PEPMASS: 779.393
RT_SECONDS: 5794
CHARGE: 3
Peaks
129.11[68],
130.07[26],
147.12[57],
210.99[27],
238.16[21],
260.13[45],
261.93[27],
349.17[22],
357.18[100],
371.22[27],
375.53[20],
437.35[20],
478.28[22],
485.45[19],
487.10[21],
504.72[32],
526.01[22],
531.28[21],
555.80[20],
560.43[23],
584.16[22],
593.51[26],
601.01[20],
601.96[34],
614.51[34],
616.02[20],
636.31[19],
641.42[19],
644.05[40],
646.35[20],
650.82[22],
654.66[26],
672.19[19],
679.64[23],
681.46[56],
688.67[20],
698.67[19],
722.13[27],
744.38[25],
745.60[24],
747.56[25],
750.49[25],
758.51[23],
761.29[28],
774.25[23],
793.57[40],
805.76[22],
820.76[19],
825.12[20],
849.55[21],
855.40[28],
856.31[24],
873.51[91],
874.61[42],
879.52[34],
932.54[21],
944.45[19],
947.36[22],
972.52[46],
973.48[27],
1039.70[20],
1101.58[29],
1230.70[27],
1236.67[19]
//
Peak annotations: 147.12 y1 +K | 260.13 y2 +L | 357.18 y3 +P | 485.45 y4 +K | 681.46 y6 +PV | 531.28 b5 | 758.51 b7 +LN | 873.51 b8 +D | 437.35 b8++ | 972.52 b9 +V | 487.10 b9++ | 1101.58 b10 +E | 1230.70 b11 +E | 616.02 b11++ | 129.11 y1-H2O | 750.49 y7-H3PO4 | 879.52 y8-H3PO4 | 504.72 y9-H3PO4++ | 855.40 b8-H2O | 874.61 b8 M+1 | 973.48 b9 M+1
Best match: KPASFLNDVEEEES[Phospho]PVKPLK, high
Calculated monoisotopic mass: 2335.1349 Da; Matched intensity: 45%; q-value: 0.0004; Organism: Saccharomyces cerevisiae; Observed mass: 2335.157 Da; Order not shown by the fragments: K1-F5, L6-N7, E12-S14, P15-V16

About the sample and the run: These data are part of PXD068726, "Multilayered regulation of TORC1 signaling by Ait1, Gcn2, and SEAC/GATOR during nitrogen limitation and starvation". Sampled organism(s): Saccharomyces cerevisiae. Proteins reduced/alkylated (TCEP, iodoacetamide), digested with LysC then trypsin, C18 desalted, phosphopeptides enriched with Ti(IV)-IMAC (flow-through kept for total protein); label-free LC-MS/MS on Orbitrap Fusion Lumos. The protease used was trypsin. Acquired on Orbitrap Fusion Lumos. Fragments were measured at unit resolution, so match them within 0.5 m/z.